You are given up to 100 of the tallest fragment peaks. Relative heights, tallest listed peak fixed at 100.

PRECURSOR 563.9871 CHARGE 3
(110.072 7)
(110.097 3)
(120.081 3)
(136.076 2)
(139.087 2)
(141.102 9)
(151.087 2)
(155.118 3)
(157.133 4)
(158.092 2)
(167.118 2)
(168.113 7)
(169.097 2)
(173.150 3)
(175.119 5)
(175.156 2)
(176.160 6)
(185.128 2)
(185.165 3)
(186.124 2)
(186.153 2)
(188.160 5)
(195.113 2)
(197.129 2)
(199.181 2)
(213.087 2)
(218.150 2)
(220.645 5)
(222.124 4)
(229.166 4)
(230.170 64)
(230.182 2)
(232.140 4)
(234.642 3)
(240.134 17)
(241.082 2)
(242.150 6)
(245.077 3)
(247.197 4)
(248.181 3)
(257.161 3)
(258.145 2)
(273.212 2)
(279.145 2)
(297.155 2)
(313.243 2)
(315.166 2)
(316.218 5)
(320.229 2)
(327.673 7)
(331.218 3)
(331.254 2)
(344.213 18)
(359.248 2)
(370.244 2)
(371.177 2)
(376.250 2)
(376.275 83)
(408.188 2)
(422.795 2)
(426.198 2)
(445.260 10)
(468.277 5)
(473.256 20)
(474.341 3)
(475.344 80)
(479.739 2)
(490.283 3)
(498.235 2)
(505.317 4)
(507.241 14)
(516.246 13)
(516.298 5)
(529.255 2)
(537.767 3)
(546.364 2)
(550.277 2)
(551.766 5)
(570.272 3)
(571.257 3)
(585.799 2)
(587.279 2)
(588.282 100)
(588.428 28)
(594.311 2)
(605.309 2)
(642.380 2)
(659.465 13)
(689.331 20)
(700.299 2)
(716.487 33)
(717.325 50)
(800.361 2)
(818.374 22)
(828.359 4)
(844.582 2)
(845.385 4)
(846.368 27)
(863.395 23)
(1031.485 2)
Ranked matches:
* NEDEEK[TMT6plex]GAIVK[TMT6plex] (near certain)
Modified residues: a TMT 6/10/11-plex tag on K6 and a TMT 6/10/11-plex tag on K11
Molecular formula: C67[13C]8H126N16[15N]2O25
Mass error: +2.6 ppm
Bonds covered: 5 of 10
Neutral mass: 1688.939 Da
Residues whose order the peaks leave open: N1-K6
Explained peaks: y(1) at 376.275; y(2) at 475.344; y(3) at 588.428; y(4) at 659.465; y(5) at 716.487; b(7) at 1031.485; b(7)^2 at 516.246; b(8)^2 at 551.766; y(1)-17 at 359.248; b(7)-18^2 at 507.241; GAI internal at 242.150; cleaved tag at 230.170

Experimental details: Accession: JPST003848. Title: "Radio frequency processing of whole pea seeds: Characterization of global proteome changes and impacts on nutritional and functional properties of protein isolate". The sample is from Lathyrus oleraceus subsp. oleraceus. The sample: material: seed protein isolate. Digestion: trypsin. Spectra were acquired by HCD fragmentation; the instrument was Q Exactive.